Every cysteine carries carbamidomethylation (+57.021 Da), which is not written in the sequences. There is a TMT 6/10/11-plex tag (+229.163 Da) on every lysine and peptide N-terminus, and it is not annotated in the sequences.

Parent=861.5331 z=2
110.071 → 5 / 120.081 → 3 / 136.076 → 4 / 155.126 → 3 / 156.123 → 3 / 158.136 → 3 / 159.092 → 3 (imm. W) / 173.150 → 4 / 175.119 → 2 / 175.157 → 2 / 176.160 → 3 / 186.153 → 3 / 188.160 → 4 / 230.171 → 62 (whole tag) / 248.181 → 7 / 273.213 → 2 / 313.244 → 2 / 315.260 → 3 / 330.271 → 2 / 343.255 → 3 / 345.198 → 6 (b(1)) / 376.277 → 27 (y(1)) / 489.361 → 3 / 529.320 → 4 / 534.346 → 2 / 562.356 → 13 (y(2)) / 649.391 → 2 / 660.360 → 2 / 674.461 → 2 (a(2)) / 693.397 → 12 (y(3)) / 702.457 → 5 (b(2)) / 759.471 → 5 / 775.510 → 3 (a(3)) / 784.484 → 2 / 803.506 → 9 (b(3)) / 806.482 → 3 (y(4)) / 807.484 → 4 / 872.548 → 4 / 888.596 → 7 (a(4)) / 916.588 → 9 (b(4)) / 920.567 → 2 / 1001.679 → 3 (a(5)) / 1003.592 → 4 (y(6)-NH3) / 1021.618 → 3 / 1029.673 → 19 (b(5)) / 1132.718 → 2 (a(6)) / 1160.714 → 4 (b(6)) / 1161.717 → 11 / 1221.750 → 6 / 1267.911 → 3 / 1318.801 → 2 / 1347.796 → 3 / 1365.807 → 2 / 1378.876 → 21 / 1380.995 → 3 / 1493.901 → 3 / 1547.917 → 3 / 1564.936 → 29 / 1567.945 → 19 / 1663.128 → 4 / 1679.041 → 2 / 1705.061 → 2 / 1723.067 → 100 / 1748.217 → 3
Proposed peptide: DKTIIMWK
Conf.: very high, 99%
Alternatives: none in contention
PTMs: only the fixed ones
Precursor error: -0.1 ppm
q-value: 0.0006
Protein match: Small ribosomal subunit protein RACK1 (RACK1, P63244)
Position in protein: 37-44
Species: Homo sapiens
Precursor neutral mass: 1721.052 Da
Residues whose order the peaks leave open: none

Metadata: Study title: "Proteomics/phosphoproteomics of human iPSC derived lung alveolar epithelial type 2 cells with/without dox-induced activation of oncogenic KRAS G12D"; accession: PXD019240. Sample origin: Homo sapiens. Sample details: strain: iPSC line with NKX2-1 GFP and SFTPC tdTomato reporters; material: iPSC-derived alveolar epithelial type 2 cells; genotype: doxycycline-inducible KRAS G12D in AAVS1; extract: whole proteome; tmt mix: doxycycline vs vehicle. Enzyme used for proteolysis: trypsin. Data acquired on Q Exactive HF-X. Fragments with a clear isotope pattern were recalculated as singly charged ions.